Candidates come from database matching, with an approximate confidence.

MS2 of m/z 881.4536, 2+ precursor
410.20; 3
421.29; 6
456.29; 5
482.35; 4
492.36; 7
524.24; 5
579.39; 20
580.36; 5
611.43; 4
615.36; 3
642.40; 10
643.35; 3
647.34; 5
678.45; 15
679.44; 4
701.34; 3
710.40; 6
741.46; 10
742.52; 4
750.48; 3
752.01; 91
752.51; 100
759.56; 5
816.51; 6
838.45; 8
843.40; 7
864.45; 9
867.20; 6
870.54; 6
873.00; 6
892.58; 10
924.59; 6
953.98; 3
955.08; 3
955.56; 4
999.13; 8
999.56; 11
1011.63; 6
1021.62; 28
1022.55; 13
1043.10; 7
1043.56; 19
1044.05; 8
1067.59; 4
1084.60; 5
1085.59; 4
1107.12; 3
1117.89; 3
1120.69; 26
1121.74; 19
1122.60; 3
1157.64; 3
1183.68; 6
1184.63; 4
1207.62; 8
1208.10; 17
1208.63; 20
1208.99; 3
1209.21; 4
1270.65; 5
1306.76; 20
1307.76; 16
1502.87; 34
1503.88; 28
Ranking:
  MQPVWVEDVVSAFVR, secure
PTMs: none
Precursor mass error: +0.4 ppm
Share of listed intensity explained: 56%
Backbone bonds with an ion: 9 of 14
Source protein: NAD-dependent dehydratase (BAE27_09125, A0A1E7Z4M6)
Residues: 215-229
Organism: Acidithiobacillus caldus
Observed mass: 1760.893 Da
Order taken from the database: M1-Q2, P3-V4, D8-V9, F13-R15
Matched peaks: 421.29 is y3, 456.29 is b4, 492.36 is y4, 579.39 is y5, 580.36 is y5 iso1, 642.40 is b5, 643.35 is b5 iso1, 678.45 is y6, 679.44 is y6 iso1, 741.46 is b6, 742.52 is b6 iso1, 752.01 is y13++, 759.56 is y7-H2O, 870.54 is b7, 892.58 is y8, 1021.62 is y9, 1022.55 is y9 iso1, 1067.59 is b9-NH3, 1084.60 is b9, 1120.69 is y10, 1121.74 is y10 iso1, 1183.68 is b10, 1184.63 is b10 iso1, 1270.65 is b11, 1306.76 is y11, 1307.76 is y11 iso1, 1502.87 is y13, 1503.88 is y13 iso1

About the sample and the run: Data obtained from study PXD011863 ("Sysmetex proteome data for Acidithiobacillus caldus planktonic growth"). The sample material stems from Acidithiobacillus caldus. Sample conditions: material: planktonic cells. Protein digestion was performed with trypsin. The peptides were measured on LTQ Orbitrap Elite. Fragment masses are of low resolution, good to about 0.5 m/z.